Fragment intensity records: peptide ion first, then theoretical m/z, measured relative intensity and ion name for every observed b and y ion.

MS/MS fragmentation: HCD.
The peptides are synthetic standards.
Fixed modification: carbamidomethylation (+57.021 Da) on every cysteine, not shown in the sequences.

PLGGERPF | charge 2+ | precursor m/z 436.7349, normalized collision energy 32
166.09 2 y1+
211.14 8 b2+
263.14 7 y2+
419.24 3 y3+
605.30 5 y5+
662.33 100 y6+
775.41 56 y7+

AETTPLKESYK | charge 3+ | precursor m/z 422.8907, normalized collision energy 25
147.11 4 y1+
201.09 33 b2+
302.13 1 b3+
310.18 1 y2+
327.68 1 y5++
397.21 4 y3+
432.74 100 y7++
483.27 20 y8++
526.25 6 y4+
533.79 66 y9++
598.31 38 y10++
654.35 7 y5+
767.43 4 y6+
864.48 42 y7+
965.53 2 y8+

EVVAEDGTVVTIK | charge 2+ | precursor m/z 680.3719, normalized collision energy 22
147.11 13 y1+
229.12 81 b2+
260.20 8 y2+
328.19 44 b3+
361.24 37 y3+
399.22 20 b4+
460.31 16 y4+
481.26 3 y9++
516.78 15 y10++
528.27 13 b5+
559.38 9 y5+
566.32 63 y11++
615.85 3 y12++
643.29 7 b6+
660.43 6 y6+
700.31 1 b7+
717.45 33 y7+
801.36 2 b8+
832.48 75 y8+
900.43 4 b9+
961.52 70 y9+
999.50 5 b10+
1032.56 100 y10+
1100.55 1 b11+
1131.63 51 y11+

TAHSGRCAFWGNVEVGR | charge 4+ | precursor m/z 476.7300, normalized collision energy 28
166.11 3 y3++
173.09 3 b2+
175.12 13 y1+
232.14 32 y2+
280.16 4 y5++
310.15 11 b3+
331.21 100 y3+
392.18 2 b10+++
397.18 4 b4+
421.19 14 b8++
460.25 90 y4+
482.22 2 b13+++
494.72 33 b9++
559.32 17 y5+
587.76 32 b10++
616.27 61 b11++
673.30 62 b12++
722.83 6 b13++
730.38 1 y7+
841.37 4 b8+
988.44 15 b9+
1231.54 3 b11+

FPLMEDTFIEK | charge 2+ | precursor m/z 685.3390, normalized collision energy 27
147.11 7 y1+
245.13 25 b2+
276.16 10 y2+
358.21 13 b3+
389.24 4 y3+
489.25 5 b4+
536.31 2 y4+
563.28 4 y9++
611.80 100 y10++
618.30 3 b5+
637.36 8 y5+
733.32 4 b6+
752.38 9 y6+
834.37 3 b7+
881.43 26 y7+
981.44 4 b8+
1012.47 42 y8+
1094.52 3 b9+
1125.55 39 y9+
1222.60 6 y10+

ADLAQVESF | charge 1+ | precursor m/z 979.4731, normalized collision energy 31
166.09 8 y1+
187.07 3 b2+
253.12 12 y2+
300.16 100 b3+
371.19 73 b4+
382.16 5 y3+
481.23 8 y4+
499.25 51 b5+
598.32 32 b6+
727.36 6 b7+
814.39 3 b8+

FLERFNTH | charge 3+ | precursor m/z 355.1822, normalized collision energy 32
156.08 100 y1+
257.12 11 y2+
337.67 5 y5++
402.19 18 y6++
458.74 20 y7++
518.24 4 y4+
546.30 4 b4+
674.34 3 y5+
803.38 6 y6+

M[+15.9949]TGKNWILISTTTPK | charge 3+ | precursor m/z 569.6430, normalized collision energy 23
147.11 1 y1+
244.17 8 y2+
249.09 3 b2+
317.67 2 y6++
345.21 5 y3+
367.67 16 b6++
374.22 10 y7++
424.21 38 b7++
430.76 18 y8++
446.26 6 y4+
480.75 54 b8++
537.29 20 b9++
547.31 21 y5+
580.81 5 b10++
634.34 96 y6+
729.92 7 y13++
732.38 3 b13++
734.33 42 b6+
747.42 79 y7+
780.44 3 y14++
847.41 38 b7+
860.51 100 y8+
960.50 31 b8+
973.59 1 y9+
1073.58 2 b9+

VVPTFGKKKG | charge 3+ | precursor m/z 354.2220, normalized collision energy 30
199.14 28 b2+
204.13 16 y2+
332.23 16 y3+
332.71 9 y6++
383.23 23 y7++
431.76 100 y8++
460.32 5 y4+
481.30 3 y9++
517.35 22 y5+
544.31 2 b5+
664.41 50 y6+
765.46 47 y7+
862.51 1 y8+

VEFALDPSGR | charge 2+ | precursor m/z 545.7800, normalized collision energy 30
229.12 66 b2+
376.19 19 b3+
416.23 100 y4+
431.72 6 y8++
447.22 15 b4+
531.25 29 y5+
644.34 43 y6+
715.37 36 y7+
862.44 64 y8+
991.48 6 y9+

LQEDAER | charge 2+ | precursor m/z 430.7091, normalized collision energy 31
175.12 33 y1+
242.15 22 b2+
304.16 9 y2+
375.20 38 y3+
490.23 30 y4+
619.27 100 y5+
747.33 28 y6+

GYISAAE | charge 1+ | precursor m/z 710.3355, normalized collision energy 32
148.06 25 y1+
219.10 100 y2+
221.09 80 b2+
290.13 7 y3+
334.18 47 b3+
377.17 22 y4+
421.21 29 b4+
490.25 9 y5+
492.25 15 b5+
563.28 8 b6+

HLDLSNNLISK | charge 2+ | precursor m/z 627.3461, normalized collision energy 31
147.11 15 y1+
234.14 56 y2+
251.15 79 b2+
347.23 15 y3+
366.18 15 b3+
397.69 23 b7++
454.24 8 b8++
460.31 5 y4+
479.26 10 b4+
574.36 5 y5+
680.34 13 b6+
775.43 15 y7+
794.38 54 b7+
888.51 18 y8+
907.46 51 b8+
1003.54 100 y9+
1020.55 26 b9+
1107.58 5 b10+
1116.63 36 y10+

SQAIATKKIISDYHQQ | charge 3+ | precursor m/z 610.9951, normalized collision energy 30
147.08 9 y1+
216.10 100 b2+
275.14 13 y2+
287.14 58 b3+
288.13 7 y4++
400.22 6 b4+
412.19 12 y3+
445.70 2 y7++
471.29 4 b9++
527.83 3 b10++
566.29 4 y9++
572.30 1 b6+
575.26 22 y4+
628.86 3 b12++
630.34 5 y10++
680.86 10 y11++
690.28 6 y5+
700.40 4 b7+
716.38 36 y12++
772.93 30 y13++
777.32 31 y6+
778.93 8 b14++
808.44 81 y14++
828.49 5 b8+
842.95 2 b15++
890.40 21 y7+
941.58 2 b9+
1003.48 11 y8+
1131.58 7 y9+
1259.67 1 y10+